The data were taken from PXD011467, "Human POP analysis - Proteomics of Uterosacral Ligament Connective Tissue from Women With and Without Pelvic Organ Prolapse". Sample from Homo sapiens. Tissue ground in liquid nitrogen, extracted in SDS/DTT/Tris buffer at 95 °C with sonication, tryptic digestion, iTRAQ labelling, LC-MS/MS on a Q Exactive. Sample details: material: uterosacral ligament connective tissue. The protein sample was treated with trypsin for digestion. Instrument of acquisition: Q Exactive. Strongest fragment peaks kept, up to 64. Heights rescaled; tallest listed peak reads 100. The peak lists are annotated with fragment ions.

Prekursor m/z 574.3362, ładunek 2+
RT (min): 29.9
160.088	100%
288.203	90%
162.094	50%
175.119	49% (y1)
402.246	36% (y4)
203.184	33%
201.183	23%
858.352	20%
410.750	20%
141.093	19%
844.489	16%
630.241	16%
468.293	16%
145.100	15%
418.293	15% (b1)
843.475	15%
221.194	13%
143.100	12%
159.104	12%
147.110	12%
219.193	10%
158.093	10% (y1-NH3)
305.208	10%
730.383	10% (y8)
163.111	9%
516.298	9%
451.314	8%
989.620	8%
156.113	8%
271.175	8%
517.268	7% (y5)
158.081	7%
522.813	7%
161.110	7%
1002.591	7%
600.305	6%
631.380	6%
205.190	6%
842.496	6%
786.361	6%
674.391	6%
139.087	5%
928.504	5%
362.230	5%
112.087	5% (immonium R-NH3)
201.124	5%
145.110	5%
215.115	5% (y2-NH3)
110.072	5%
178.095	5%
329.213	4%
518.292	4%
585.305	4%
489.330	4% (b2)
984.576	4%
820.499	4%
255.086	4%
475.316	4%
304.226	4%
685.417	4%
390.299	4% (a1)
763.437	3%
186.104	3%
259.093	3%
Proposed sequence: (itraq8)-IAAAN(deam)GIGR (secure, 98%)
PTMs: an iTRAQ 8-plex tag on the N-terminus and deamidation on N5
Chemical formula: C42[13C]7H86N15[15N]O15
Calculated monoisotopic mass: 1146.6664 Da
Precursor mass error: -7.4 ppm
Matched intensity: 17%
Protein's organism: Homo sapiens